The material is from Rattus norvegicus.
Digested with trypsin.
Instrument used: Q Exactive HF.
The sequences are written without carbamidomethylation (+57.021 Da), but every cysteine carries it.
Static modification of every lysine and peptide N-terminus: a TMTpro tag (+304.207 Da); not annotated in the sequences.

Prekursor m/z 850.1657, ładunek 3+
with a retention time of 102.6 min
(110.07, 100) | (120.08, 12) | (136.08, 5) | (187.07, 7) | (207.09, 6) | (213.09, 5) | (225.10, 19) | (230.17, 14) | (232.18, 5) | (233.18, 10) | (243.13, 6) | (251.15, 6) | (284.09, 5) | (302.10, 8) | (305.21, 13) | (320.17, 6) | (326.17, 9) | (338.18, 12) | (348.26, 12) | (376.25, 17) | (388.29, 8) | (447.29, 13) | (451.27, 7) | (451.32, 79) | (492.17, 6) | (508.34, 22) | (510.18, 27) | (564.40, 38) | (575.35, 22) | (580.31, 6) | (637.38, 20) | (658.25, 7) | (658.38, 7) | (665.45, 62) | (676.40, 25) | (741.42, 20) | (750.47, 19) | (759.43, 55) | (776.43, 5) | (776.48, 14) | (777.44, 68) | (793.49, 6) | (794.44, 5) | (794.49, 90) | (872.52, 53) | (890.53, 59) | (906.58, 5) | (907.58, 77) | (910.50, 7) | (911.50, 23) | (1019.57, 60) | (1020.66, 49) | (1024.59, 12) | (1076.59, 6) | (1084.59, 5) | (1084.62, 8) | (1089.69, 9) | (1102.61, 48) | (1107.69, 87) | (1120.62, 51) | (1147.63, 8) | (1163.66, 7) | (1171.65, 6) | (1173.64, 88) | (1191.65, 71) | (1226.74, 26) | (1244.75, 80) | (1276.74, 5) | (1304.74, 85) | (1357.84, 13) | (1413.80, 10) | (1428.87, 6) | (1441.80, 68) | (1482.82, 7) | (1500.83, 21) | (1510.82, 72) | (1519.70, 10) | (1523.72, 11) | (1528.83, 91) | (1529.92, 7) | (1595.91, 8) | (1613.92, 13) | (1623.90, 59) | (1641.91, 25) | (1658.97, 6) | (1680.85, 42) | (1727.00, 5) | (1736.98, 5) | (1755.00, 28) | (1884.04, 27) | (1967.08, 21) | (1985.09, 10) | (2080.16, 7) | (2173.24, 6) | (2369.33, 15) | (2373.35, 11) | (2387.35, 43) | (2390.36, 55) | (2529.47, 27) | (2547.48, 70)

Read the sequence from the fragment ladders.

The precursor at m/z 850.1657 with charge 3+ has a neutral mass of 2547.475 Da.

y ladder from the C-terminus, baseline water + proton = 19.018:
y1 451.32: +432.30 = K(+304.21)
y2 564.40: +113.08 = L/I
y3 665.45: +101.05 = T
y4 794.49: +129.04 = E
y5 907.58: +113.09 = L/I
y6 1020.66: +113.08 = L/I
y7 1107.69: +87.03 = S
y8 1244.75: +137.06 = H
y9 1357.84: +113.09 = L/I
y10 1428.87: +71.03 = A
y11 1529.92: +101.05 = T
y12 1658.97: +129.05 = E
y? 2173.24: +514.27 = a stretch of undetermined residues
From the final y ion to the whole peptide (MH+): 375.24 = A with the terminal +304.21

b series read N-terminus first; origin at a proton (1.007):
b1 376.25: +375.24 = A with the terminal +304.21
b2 447.29: +71.04 = A
b3 575.35: +128.06 = Q
b4 676.40: +101.05 = T
b5 777.44: +101.04 = T
b6 890.53: +113.09 = L/I
b7 1019.57: +129.04 = E
b8 1120.62: +101.05 = T
b9 1191.65: +71.03 = A
b10 1304.74: +113.09 = L/I
b11 1441.80: +137.06 = H
b12 1528.83: +87.03 = S
b13 1641.91: +113.08 = L/I
b14 1755.00: +113.09 = L/I
b15 1884.04: +129.04 = E
b16 1985.09: +101.05 = T
Last b ion to MH+ minus water: 545.38 = a gap, perhaps K(+304.21) + L/I

The spectrum is assigned to AAQTTIETAIHSLIETLK, calculated mass 2547.477 Da. The mass differences alone cannot distinguish L from I.

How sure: secure, 99%
Peak labels: 110.07 -> imm(H); 1528.83 -> b(12); 794.49 -> y(4); 1173.64 -> b(9)-H2O; 1107.69 -> y(7); 1304.74 -> b(10); 1244.75 -> y(8); 451.32 -> y(1); 907.58 -> y(5); 1510.82 -> b(12)-H2O; 1191.65 -> b(9); 777.44 -> b(5); 1441.80 -> b(11); 665.45 -> y(3); 1019.57 -> b(7); 890.53 -> b(6); 1623.90 -> b(13)-H2O; 759.43 -> b(5)-H2O; 872.52 -> b(6)-H2O; 1120.62 -> b(8); 1020.66 -> y(6); 1102.61 -> b(8)-H2O; 564.40 -> y(2); 1755.00 -> b(14); 1884.04 -> b(15); 1226.74 -> y(8)-H2O; 1641.91 -> b(13); 676.40 -> b(4); 575.35 -> b(3); 1500.83 -> a(12); 1967.08 -> b(16)-H2O; 225.10 -> HS internal; 376.25 -> b(1); 776.48 -> y(4)-H2O; 305.21 -> cleaved tag; 447.29 -> b(2); 1357.84 -> y(9); 1613.92 -> a(13); 338.18 -> IHS internal; 348.26 -> a(1); 1985.09 -> b(16); 1413.80 -> a(11); 1089.69 -> y(7)-H2O; 658.38 -> b(4)-H2O; 451.27 -> IHSL internal; 1529.92 -> y(11); 2080.16 -> b(17)-H2O; 1163.66 -> a(9); 2173.24 -> y(17); 1428.87 -> y(10); 207.09 -> HS-H2O internal; 1658.97 -> y(12); 251.15 -> IH internal; 243.13 -> IE internal; 320.17 -> IHS-H2O internal; 1276.74 -> a(10); 1727.00 -> a(14); 1736.98 -> b(14)-H2O